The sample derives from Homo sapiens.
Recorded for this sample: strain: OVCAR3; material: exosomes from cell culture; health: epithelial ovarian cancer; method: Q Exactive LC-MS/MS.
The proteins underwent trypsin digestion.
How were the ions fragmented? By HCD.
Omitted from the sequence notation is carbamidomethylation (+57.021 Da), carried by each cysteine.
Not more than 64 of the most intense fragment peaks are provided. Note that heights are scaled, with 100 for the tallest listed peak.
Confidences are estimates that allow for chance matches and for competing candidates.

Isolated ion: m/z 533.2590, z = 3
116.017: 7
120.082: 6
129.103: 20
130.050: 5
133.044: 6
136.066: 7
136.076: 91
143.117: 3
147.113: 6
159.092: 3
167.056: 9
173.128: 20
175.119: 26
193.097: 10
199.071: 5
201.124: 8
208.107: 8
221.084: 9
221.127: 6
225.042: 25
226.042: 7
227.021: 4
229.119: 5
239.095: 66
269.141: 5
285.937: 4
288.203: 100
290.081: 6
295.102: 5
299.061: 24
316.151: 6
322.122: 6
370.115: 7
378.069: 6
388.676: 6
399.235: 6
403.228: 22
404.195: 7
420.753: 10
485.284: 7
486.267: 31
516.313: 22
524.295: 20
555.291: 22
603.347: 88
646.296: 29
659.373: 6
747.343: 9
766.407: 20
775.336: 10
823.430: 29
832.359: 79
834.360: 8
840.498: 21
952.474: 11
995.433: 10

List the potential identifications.
RELSCEGYSIDLR 0.99

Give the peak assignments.
y2 288.20 | Imm-Y 136.08 | y5 603.35 | b7 832.36 | b4 486.27 | y7 823.43 | b5 646.30 | y1 175.12 | y4 516.31 | y3 403.23 | y6 766.41 | internal LS-CO 173.13 | y8 952.47 | b6 775.34 | b8 995.43 | a6 747.34 | internal LS 201.12 | internal CE 290.08 | Imm-C(cam) 133.04 | internal SID 316.15 | b3 399.24 | internal ID 229.12